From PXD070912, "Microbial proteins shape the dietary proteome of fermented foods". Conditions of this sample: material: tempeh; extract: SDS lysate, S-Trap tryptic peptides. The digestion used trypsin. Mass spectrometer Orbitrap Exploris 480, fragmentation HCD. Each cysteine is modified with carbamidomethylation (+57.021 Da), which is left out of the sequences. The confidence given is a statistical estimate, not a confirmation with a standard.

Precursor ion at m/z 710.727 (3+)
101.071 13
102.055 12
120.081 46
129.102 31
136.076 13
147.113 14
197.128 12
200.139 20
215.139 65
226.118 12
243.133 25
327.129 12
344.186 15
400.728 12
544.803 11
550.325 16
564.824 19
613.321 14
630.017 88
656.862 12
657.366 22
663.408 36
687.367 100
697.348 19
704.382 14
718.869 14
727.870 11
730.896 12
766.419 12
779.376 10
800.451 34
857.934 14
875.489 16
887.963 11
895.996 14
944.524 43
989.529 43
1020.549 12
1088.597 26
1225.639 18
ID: EIPPELILPDNVLPDKAEK - fairly confident, 90%
Modified residues: none
Theoretical neutral mass: 2129.1620 Da
Explained intensity: 58%
Measured neutral mass: 2129.159 Da
Fragment assignments:
m/z 102.055: a(1)
m/z 129.102: y(1)-H2O
m/z 147.113: y(1)
m/z 215.139: a(2)
m/z 243.133: b(2)
m/z 327.129: internal PDN
m/z 344.186: y(6)++
m/z 400.728: y(7)++
m/z 550.325: internal PPELI
m/z 613.321: y(11)++
m/z 630.017: y(17)+++
m/z 663.408: internal PPELIL
m/z 687.367: y(6)
m/z 800.451: y(7)
m/z 895.996: y(16)++
m/z 944.524: y(17)++
m/z 1225.639: y(11)